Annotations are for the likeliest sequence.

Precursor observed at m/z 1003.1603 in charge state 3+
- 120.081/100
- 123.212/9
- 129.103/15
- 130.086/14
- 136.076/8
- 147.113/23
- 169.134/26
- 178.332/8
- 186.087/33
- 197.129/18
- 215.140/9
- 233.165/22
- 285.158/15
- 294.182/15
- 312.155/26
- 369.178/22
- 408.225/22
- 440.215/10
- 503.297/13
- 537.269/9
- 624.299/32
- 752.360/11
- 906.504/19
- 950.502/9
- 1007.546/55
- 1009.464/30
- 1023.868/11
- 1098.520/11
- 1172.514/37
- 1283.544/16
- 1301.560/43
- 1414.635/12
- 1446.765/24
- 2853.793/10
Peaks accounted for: imm. F 120.08, y1-H2O 129.10, y1-NH3 130.09, imm. Y 136.08, y1 147.11, int(PV-CO) 169.13, int(PV) 197.13, int(IT) 215.14, y2 294.18, int(PVD) 312.16, int(PVDG) 369.18, y3 408.23, int(PVDGA) 440.22, b4 503.30, y4 537.27, y5 624.30, y6 752.36, b7 906.50, b8 1007.55, y8 1009.46, y9 1172.51, y10-H2O 1283.54, y10 1301.56, y11 1414.64, b13 1446.77
Ranking:
- KFNIE(+14.02)FITPVDGAFLEYEQQSENFK	85%
Modified residues: methylation on E5
Precursor mass error: -2.0 ppm
Share of listed intensity explained: 82%
From protein: DNA-directed RNA polymerase subunit epsilon (rpoY, O31718)
Species: Bacillus subtilis
Precursor neutral mass: 3006.459 Da
Order not fixed by the main ion series: K1-I4, E5-I7, P9-A13, E18-Q19

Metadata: The specimen is from Bacillus subtilis subsp. subtilis str. 168. The study maps protein–protein interactions in Bacillus subtilis by combining in-cell crosslinking MS, co-fractionation MS and AlphaFold-Multimer structure prediction. In this co-fractionation dataset, lysates of cells crosslinked in vivo with DSSO and of untreated cells (three replicates each) were separated by size exclusion chromatography and fractions analysed by label-free LC-MS/MS to compare co-elution profiles. The sample: strain: 168. Proteolysis was carried out with trypsin. For these measurements the instrument was Q Exactive.